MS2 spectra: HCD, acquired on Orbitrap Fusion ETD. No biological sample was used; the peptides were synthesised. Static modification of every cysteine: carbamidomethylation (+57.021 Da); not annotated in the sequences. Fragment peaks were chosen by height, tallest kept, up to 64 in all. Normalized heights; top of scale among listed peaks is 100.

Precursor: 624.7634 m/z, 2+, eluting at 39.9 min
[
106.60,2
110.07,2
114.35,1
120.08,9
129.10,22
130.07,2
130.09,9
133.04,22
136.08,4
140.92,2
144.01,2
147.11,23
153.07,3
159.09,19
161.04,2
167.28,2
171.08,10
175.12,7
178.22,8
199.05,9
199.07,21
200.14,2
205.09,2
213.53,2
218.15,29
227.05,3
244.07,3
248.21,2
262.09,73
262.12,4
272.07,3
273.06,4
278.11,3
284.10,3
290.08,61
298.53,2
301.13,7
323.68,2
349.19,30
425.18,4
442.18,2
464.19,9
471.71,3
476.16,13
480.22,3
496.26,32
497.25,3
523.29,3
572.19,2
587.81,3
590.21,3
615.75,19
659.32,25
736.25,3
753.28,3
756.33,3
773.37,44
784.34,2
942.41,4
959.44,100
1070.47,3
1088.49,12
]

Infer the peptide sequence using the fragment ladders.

For the precursor at m/z 624.7634 in charge state 2+, the neutral mass is 1247.512 Da.

y series, C-terminal residue first, counted from water plus a proton (19.018):
y1 147.11: +128.09 = K
y2 218.15: +71.04 = A
y3 349.19: +131.04 = M
y4 496.26: +147.07 = F
y5 659.32: +163.06 = Y
y6 773.37: +114.05 = N
y7 959.44: +186.07 = W
y8 1088.49: +129.05 = E
Delta mass, final y ion to intact peptide (MH+): 160.03 = C(+57.02)

Starting from a proton (1.007), the b series reads from the N-terminus:
b2 290.08: +289.07 = a gap that may be C(+57.02) + E (this step gives no order)
b3 476.16: +186.08 = W
b4 590.21: +114.05 = N
b5 753.28: +163.07 = Y

The match is CEWNYFMAK (calculated mass 1247.510 Da).

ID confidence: 99%
Ion assignments:
- F immonium, 120.08
- y1-H2O, 129.10
- y1-NH3, 130.09
- a1, 133.04
- Y immonium, 136.08
- y1, 147.11
- W immonium, 159.09
- y2-H2O, 200.14
- y2, 218.15
- a2, 262.09
- b2-H2O, 272.07
- internal NY, 278.11
- b2, 290.08
- internal WN, 301.13
- y3, 349.19
- internal NYF, 425.18
- internal YFM, 442.18
- internal WNY, 464.19
- y7-NH3++, 471.71
- b3, 476.16
- y7++, 480.22
- y4, 496.26
- b4-H2O, 572.19
- b4, 590.21
- y5, 659.32
- b5-NH3, 736.25
- b5, 753.28
- y6-NH3, 756.33
- y6, 773.37
- y7-NH3, 942.41
- y7, 959.44
- y8-H2O, 1070.47
- y8, 1088.49